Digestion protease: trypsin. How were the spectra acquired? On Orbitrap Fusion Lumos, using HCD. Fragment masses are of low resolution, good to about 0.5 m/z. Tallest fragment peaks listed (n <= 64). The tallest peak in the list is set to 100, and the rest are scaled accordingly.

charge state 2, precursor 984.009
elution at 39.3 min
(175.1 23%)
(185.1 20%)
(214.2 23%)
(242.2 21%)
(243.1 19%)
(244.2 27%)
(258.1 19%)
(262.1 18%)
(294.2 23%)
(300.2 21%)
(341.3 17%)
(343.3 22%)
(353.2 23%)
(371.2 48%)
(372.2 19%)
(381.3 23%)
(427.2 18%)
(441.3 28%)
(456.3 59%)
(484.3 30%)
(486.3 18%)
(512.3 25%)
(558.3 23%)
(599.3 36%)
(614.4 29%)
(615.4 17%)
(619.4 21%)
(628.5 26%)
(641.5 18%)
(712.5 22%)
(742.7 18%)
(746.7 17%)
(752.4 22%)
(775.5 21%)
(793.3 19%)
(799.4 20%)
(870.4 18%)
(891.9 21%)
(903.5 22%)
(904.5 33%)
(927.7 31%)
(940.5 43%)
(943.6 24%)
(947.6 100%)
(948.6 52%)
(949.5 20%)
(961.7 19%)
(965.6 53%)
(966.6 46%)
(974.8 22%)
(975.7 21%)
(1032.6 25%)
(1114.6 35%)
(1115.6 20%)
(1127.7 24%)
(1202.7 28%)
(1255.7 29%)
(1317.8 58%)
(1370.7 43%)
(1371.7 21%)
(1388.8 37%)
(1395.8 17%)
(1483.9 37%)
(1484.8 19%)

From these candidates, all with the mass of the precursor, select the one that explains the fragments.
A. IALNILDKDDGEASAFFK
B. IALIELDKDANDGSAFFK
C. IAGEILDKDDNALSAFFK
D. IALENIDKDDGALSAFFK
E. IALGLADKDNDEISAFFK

Answer C: IAGEILDKDDNALSAFFK. The b and y ions that match come to 9 for A, 7 for B, 18 for C, 12 for D and 10 for E.

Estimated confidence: very strong
Peaks accounted for: 185.1 is b_2+ | 214.2 is a_3+ | 242.2 is b_3+ | 294.2 is y_2+ | 343.3 is a_4+ | 353.2 is b_4-H2O+ | 371.2 is b_4+ | 441.3 is y_3+ | 456.3 is a_5+ | 484.3 is b_5+ | 512.3 is y_4+ | 599.3 is y_5+ | 628.5 is y_11++ or b_12++ | 712.5 is y_6+ or b_7+ | 742.7 is y_13++ | 891.9 is y_16++ | 927.7 is y_17++ | 1127.7 is y_10+ | 1255.7 is y_11+ or b_12+ | 1370.7 is y_12+ | 1371.7 is y_12+ iso1 | 1483.9 is y_13+ | 1484.8 is y_13+ iso1